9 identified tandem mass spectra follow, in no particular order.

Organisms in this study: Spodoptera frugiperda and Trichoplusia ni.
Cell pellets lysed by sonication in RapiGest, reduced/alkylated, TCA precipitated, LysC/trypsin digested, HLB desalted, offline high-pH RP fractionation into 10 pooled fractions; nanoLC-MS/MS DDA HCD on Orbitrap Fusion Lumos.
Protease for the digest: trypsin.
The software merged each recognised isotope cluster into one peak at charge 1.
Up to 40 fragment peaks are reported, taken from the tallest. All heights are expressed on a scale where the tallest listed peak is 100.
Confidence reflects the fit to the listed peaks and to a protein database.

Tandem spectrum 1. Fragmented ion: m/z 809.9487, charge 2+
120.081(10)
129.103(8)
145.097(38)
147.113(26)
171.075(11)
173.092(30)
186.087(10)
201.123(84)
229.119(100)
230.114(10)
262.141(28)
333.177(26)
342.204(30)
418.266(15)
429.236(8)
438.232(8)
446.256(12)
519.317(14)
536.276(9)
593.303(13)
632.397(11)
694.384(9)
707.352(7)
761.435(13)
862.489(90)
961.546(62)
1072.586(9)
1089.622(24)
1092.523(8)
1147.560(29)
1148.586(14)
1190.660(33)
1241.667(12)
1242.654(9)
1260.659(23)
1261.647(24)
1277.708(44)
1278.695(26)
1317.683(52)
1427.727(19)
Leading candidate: DLLSTQVTELTATVK
Estimated confidence: firm, 99%
Cleavages seen: 11 of 14
Peak annotations: 129.103 -> y1-18, 145.097 -> int. TA-28, 147.113 -> y1, 173.092 -> int. TA, 201.123 -> a2, 229.119 -> b2, 230.114 -> int. TQ, 342.204 -> b3, 418.266 -> y4, 429.236 -> b4, 519.317 -> y5, 632.397 -> y6, 761.435 -> y7, 862.489 -> y8, 961.546 -> y9, 1072.586 -> y10-17, 1089.622 -> y10, 1190.660 -> y11, 1260.659 -> y12-17, 1277.708 -> y12

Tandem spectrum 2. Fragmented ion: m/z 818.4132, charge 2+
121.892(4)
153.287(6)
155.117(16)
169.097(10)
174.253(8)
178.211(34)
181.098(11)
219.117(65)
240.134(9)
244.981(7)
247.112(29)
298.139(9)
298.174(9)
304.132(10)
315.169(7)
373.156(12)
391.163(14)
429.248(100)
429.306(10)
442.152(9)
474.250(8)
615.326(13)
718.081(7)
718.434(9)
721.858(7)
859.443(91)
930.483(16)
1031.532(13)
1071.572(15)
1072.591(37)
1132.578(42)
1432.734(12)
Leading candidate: M(ox)VGSLTTAPFWPNAK
Estimated confidence: firm, 99%
Cleavages seen: 9 of 14
Peak annotations: 169.097 -> int. AP, 219.117 -> a2, 240.134 -> b3-64, 247.112 -> b2, 304.132 -> b3, 315.169 -> y3-17, 373.156 -> b4-18, 391.163 -> b4, 429.248 -> y4, 615.326 -> y5, 859.443 -> y7, 930.483 -> y8, 1031.532 -> y9, 1132.578 -> y10

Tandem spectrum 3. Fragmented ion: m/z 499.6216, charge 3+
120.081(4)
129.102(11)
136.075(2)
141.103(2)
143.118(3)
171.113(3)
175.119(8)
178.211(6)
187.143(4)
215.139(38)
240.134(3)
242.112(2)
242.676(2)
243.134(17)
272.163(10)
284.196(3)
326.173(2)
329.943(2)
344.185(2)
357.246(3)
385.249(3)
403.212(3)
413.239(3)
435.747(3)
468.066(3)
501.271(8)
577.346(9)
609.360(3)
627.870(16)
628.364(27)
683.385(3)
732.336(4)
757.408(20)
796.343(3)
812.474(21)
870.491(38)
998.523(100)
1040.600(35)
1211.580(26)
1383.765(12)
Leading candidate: LETLGILEKPPMR
Estimated confidence: firm, 99%
Cleavages seen: 9 of 12
Peak annotations: 143.118 -> int. LG-28, 171.113 -> int. LG, 175.119 -> y1, 215.139 -> a2, 243.134 -> b2, 272.163 -> int. TLG, 284.196 -> int. LGI, 326.173 -> b3-18, 344.185 -> b3, 385.249 -> int. TLGI, 403.212 -> y3, 413.239 -> int. GILE, 435.747 -> y7(2+), 577.346 -> y10(2+), 609.360 -> b6-18, 627.870 -> y11(2+), 628.364 -> y5, 683.385 -> y12-18(2+), 757.408 -> y6, 870.491 -> y7, 1040.600 -> y9, 1383.765 -> y12

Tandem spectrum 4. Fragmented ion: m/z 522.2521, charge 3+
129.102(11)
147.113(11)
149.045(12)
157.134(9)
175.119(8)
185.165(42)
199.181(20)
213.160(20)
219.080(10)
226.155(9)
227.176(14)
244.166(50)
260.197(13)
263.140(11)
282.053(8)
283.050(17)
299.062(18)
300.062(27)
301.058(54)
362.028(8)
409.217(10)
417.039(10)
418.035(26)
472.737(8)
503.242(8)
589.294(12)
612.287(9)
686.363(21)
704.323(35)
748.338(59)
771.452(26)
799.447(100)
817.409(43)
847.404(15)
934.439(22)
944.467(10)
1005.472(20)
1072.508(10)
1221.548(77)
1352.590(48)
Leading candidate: VLMSEASVHSDFSR
Estimated confidence: firm, 99%
Cleavages seen: 8 of 13
Peak annotations: 175.119 -> y1, 185.165 -> a2, 213.160 -> b2, 409.217 -> y3, 503.242 -> y9(2+), 748.338 -> y6, 817.409 -> b8, 847.404 -> y7, 934.439 -> y8, 1005.472 -> y9, 1221.548 -> y11, 1352.590 -> y12

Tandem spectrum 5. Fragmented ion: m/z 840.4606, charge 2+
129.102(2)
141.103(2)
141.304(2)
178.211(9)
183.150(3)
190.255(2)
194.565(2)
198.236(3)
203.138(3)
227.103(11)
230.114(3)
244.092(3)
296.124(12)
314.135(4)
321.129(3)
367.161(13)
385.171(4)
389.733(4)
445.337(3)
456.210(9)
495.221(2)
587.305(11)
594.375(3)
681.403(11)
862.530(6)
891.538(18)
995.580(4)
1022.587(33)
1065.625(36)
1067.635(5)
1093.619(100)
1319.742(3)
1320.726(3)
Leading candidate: RVAGPLSPLMAPESAAL
Estimated confidence: good, 90%
Cleavages seen: 7 of 16
Peak annotations: 203.138 -> y2, 227.103 -> int. PE, 230.114 -> int. SAA, 296.124 -> int. PES-18, 314.135 -> int. PES, 385.171 -> int. APES, 389.733 -> b8(2+), 456.210 -> int. PESAA, 587.305 -> y6, 594.375 -> b6, 681.403 -> b7, 891.538 -> b9, 1022.587 -> b10, 1065.625 -> a11, 1093.619 -> b11

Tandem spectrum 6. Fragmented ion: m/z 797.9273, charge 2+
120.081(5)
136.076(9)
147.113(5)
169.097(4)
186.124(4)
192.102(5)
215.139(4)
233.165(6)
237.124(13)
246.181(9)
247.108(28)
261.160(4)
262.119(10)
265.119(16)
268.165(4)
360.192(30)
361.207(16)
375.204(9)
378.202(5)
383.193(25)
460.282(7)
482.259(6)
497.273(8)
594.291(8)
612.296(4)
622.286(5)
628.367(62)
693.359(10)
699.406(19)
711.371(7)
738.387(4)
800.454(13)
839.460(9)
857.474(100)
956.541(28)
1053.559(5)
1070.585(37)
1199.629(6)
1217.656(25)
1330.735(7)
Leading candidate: YTLFNVGTAPAVDVK
Estimated confidence: firm, 99%
Cleavages seen: 12 of 14
Peak annotations: 120.081 -> imm(F), 136.076 -> imm(Y), 147.113 -> y1, 169.097 -> int. AP, 215.139 -> int. TL, 233.165 -> int. LF-28, 237.124 -> a2, 246.181 -> y2, 247.108 -> b2-18, 261.160 -> int. LF, 262.119 -> int. FN, 265.119 -> b2, 268.165 -> int. PAV, 360.192 -> b3-18, 361.207 -> y3, 375.204 -> int. LFN, 378.202 -> b3, 383.193 -> int. PAVD, 460.282 -> y4, 482.259 -> int. PAVDV, 622.286 -> b5-17, 628.367 -> y6, 699.406 -> y7, 738.387 -> b6, 800.454 -> y8, 839.460 -> y9-18, 857.474 -> y9, 956.541 -> y10, 1053.559 -> y11-17, 1070.585 -> y11, 1217.656 -> y12, 1330.735 -> y13

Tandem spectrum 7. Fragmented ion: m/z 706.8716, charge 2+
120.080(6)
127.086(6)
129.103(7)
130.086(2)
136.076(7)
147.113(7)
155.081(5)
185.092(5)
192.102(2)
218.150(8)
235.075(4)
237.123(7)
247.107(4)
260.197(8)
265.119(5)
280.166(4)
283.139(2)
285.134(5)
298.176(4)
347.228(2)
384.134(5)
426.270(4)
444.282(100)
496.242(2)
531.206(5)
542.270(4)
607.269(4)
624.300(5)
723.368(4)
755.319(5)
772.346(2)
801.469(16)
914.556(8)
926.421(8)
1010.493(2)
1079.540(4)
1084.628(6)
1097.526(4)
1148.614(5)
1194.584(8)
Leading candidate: YTSM(ox)IGELELLK
Estimated confidence: good, 90%
Cleavages seen: 5 of 11
Peak annotations: 129.103 -> y1-18, 130.086 -> y1-17, 136.076 -> imm(Y), 147.113 -> y1, 237.123 -> a2, 247.107 -> b2-18, 260.197 -> y2, 265.119 -> b2, 801.469 -> y7, 914.556 -> y8, 1084.628 -> y10-64, 1148.614 -> y10

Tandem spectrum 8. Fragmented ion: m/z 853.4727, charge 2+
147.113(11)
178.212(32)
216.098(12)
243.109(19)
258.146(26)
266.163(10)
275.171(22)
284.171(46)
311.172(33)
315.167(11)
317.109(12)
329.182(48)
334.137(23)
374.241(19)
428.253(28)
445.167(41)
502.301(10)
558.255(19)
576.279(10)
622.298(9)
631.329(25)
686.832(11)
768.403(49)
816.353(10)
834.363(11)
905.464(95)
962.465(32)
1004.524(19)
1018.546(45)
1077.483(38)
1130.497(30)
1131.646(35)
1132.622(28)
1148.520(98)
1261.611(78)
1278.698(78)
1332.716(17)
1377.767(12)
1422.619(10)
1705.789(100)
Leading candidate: LSQVFLIHHEQVQK
Estimated confidence: firm, 99%
Cleavages seen: 9 of 13
Peak annotations: 147.113 -> y1, 216.098 -> int. SQ, 258.146 -> y2-17, 275.171 -> y2, 311.172 -> b3-18, 315.167 -> int. SQV, 329.182 -> b3, 374.241 -> y3, 428.253 -> b4, 502.301 -> y4, 768.403 -> y6, 905.464 -> y7, 1018.546 -> y8, 1278.698 -> y10, 1332.716 -> b11, 1377.767 -> y11

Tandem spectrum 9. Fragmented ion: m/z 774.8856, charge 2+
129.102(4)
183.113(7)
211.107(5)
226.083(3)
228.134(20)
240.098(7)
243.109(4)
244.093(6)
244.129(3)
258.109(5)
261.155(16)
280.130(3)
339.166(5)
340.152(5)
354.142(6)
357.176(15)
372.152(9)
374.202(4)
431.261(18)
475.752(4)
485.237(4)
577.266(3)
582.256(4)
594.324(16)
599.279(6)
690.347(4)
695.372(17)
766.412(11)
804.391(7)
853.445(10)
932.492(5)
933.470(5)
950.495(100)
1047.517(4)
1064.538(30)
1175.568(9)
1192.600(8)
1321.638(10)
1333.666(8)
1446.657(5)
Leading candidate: LNEQNPSATYGINK
Estimated confidence: firm, 99%
Cleavages seen: 10 of 13
Peak annotations: 129.102 -> y1-18, 211.107 -> b2-17, 226.083 -> int. NE-18, 228.134 -> b2, 240.098 -> int. EQ-18, 243.109 -> int. QN, 244.093 -> int. NE, 244.129 -> y2-17, 258.109 -> int. EQ, 261.155 -> y2, 339.166 -> b3-18, 340.152 -> b3-17, 354.142 -> int. NEQ-18, 357.176 -> b3, 372.152 -> int. NEQ, 431.261 -> y4, 475.752 -> y9(2+), 485.237 -> b4, 577.266 -> int. PSATYG, 582.256 -> b5-17, 594.324 -> y5, 599.279 -> b5, 695.372 -> y6, 766.412 -> y7, 853.445 -> y8, 932.492 -> y9-18, 933.470 -> y9-17, 950.495 -> y9, 1047.517 -> y10-17, 1064.538 -> y10, 1175.568 -> y11-17, 1192.600 -> y11, 1321.638 -> y12